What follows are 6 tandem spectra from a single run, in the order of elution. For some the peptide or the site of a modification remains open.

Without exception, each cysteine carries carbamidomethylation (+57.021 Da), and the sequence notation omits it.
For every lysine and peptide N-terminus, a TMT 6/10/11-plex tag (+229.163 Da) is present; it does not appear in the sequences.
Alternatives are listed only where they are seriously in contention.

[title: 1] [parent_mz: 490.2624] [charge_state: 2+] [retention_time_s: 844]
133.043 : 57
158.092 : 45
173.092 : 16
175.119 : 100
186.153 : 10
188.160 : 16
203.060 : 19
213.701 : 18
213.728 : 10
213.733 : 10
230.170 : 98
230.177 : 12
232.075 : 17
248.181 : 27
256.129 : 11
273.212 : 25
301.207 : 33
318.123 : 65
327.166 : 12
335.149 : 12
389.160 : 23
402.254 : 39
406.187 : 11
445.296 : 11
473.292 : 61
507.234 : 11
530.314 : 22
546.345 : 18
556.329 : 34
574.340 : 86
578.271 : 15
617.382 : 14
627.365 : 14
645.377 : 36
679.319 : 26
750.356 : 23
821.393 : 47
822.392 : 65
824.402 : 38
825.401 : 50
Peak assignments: 175.119 = y1 +R; 335.149 = y2 +C; 406.187 = y3 +A; 507.234 = y4 +T; 578.271 = y5 +A; 679.319 = y6 +T; 301.207 = b1 +A; 402.254 = b2 +T; 473.292 = b3 +A; 574.340 = b4 +T; 645.377 = b5 +A; 158.092 = y1-NH3; 318.123 = y2-NH3; 389.160 = y3-NH3; 556.329 = b4-H2O; 627.365 = b5-H2O; 273.212 = a1; 445.296 = a3; 546.345 = a4; 617.382 = a5; 173.092 = TA internal; 232.075 = AC internal; 133.043 = Imm-C(cam); 230.170 = whole tag
Top hit: ATATACR
P(correct): 99%
Backbone bonds with an ion: 6 of 6
Protein's organism: Mus musculus

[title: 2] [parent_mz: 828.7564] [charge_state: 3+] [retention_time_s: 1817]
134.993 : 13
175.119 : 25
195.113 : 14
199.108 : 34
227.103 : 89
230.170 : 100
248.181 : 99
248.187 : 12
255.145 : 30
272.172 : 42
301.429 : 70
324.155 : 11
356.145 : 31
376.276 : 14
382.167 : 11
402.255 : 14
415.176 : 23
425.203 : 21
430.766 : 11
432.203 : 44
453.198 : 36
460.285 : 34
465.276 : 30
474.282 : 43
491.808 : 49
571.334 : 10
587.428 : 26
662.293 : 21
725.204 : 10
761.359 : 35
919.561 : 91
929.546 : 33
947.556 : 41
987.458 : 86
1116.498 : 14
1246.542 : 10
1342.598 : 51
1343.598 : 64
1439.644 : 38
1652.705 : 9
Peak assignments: 175.119 = y1 +R; 272.172 = y2 +P; 432.203 = y3 +C; 662.293 = y5 +TE; 761.359 = y6 +V; 987.458 = y8 +PE; 1116.498 = y9 +E; 1342.598 = y11 +PE; 1439.644 = y12 +P; 587.428 = b1 +K; 402.255 = b3(2+) +SE; 430.766 = b4(2+) +G; 947.556 = b5 +S; 474.282 = b5(2+); 571.334 = b7(2+) +PP; 255.145 = y2-NH3; 415.176 = y3-NH3; 929.546 = b5-H2O; 465.276 = b5-H2O(2+); 919.561 = a5; 195.113 = PP internal; 199.108 = PE-CO internal; 227.103 = PE internal; 324.155 = PPE internal; 356.145 = PEE internal; 453.198 = PPEE internal; 230.170 = whole tag; 1343.598 = y11 isotope
Top hit: KSEGSPPPEEPEVTECPR at M+1
P(correct): 99%
Backbone bonds with an ion: 13 of 17
Protein's organism: Mus musculus

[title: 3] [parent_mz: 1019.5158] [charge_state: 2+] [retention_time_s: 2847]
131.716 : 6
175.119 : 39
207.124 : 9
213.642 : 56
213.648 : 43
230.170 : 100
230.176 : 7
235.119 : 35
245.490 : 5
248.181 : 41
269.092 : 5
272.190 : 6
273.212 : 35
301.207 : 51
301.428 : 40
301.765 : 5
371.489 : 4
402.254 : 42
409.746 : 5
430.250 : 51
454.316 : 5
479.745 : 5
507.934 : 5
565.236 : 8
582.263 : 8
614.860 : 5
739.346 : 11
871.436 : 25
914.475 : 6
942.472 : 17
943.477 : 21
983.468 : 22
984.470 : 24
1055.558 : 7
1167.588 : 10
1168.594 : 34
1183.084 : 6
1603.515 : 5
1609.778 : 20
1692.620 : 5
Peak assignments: 175.119 = y1 +R; 739.346 = y7; 983.468 = y9 +PF; 1167.588 = y11 +AL; 301.207 = b1 +A; 430.250 = b2 +E; 871.436 = b6; 942.472 = b7 +A; 1055.558 = b8 +L; 273.212 = a1; 402.254 = a2; 914.475 = a7; 565.236 = PHSAGD internal; 230.170 = whole tag; 984.470 = y9 isotope
Top hit: AEPTQN(deam)ALPFPHSAGDR
P(correct): 60%
Other contenders: AEPTQ(deam)NALPFPHSAGDR - 25%
Protein's organism: Mus musculus

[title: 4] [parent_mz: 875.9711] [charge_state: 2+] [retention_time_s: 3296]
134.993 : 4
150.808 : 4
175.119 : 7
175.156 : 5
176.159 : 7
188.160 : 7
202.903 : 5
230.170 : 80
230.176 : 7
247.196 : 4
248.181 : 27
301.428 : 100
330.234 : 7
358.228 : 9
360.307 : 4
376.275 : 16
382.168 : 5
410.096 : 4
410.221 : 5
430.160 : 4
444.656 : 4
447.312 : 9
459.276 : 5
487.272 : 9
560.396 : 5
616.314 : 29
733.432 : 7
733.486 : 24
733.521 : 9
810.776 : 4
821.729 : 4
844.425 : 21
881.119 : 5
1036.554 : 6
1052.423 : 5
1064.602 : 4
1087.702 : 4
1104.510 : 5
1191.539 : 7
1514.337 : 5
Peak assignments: 376.275 = y1 +K; 447.312 = y2 +A; 560.396 = y3 +L; 1036.554 = y7; 358.228 = b1 +Q; 487.272 = b2 +E; 616.314 = b3 +Q(deam); 844.425 = b5 +VE; 1104.510 = b7 +ME; 1191.539 = b8 +S; 330.234 = a1; 459.276 = a2; 230.170 = whole tag
Top hit: QEQ(deam)VEMESLAK
P(correct): 99%
Backbone bonds with an ion: 9 of 10
Protein's organism: Mus musculus

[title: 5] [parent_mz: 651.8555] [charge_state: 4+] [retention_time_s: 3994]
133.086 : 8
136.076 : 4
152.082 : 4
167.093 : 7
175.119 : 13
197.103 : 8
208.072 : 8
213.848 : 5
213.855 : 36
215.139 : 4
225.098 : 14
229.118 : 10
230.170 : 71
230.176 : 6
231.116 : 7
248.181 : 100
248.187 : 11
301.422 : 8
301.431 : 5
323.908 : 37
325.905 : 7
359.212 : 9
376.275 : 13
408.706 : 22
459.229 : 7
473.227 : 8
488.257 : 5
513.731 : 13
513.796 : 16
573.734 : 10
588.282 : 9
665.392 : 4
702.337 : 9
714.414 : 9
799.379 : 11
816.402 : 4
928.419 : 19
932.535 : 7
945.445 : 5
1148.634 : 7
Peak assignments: 175.119 = y1 +R; 588.282 = y11(2+); 702.337 = y13(2+) +ID; 230.170 = whole tag
Top hit: ALFRADLALIDTPDAESIAESR at M+1
P(correct): 40%
Other contenders: EQEFDLQLLERAAQGDRK - 5%; other - 55%

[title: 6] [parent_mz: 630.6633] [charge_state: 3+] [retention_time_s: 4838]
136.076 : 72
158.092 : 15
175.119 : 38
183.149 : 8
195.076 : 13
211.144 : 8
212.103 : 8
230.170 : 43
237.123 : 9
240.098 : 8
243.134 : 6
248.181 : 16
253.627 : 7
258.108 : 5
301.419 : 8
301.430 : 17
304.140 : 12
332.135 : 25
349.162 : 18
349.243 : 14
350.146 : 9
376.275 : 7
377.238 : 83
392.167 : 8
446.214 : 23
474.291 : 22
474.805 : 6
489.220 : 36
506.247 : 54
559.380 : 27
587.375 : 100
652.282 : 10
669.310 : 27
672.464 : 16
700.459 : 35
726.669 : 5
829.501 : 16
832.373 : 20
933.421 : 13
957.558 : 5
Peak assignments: 175.119 = y1 +R; 506.247 = y4 +PN(-nh3)H; 253.627 = y4(2+); 669.310 = y5 +Y; 832.373 = y6 +Y; 933.421 = y7 +T; 377.238 = b1 +F; 474.291 = b2 +P; 587.375 = b3 +L; 700.459 = b4 +I; 829.501 = b5 +E; 957.558 = b6 +Q; 158.092 = y1-NH3; 392.167 = y3-NH3; 489.220 = y4-NH3; 652.282 = y5-NH3; 349.243 = a1; 559.380 = a3; 672.464 = a4; 183.149 = PL-CO internal; 195.076 = PN(-nh3) internal; 211.144 = PL internal; 240.098 = EQ-H2O internal; 243.134 = IE internal; 258.108 = EQ internal; 332.135 = PN(-nh3)H internal; 136.076 = Imm-Y; 230.170 = whole tag
Top hit: FPLIEQTYYPN(-nh3)HR
P(correct): 75%
Other contenders: other - 25%

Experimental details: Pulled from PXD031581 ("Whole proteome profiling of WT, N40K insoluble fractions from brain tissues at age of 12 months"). The analysed material came from Mus musculus. The sample: run type: fraction series; material: hippocampus; time: 12 months of age; extract: RIPA-insoluble fraction (8 M urea, 2% SDS); tmt mix: wild type and N40K transgenic; fraction: 28. enzyme=trypsin. Setup: Q Exactive HF, HCD.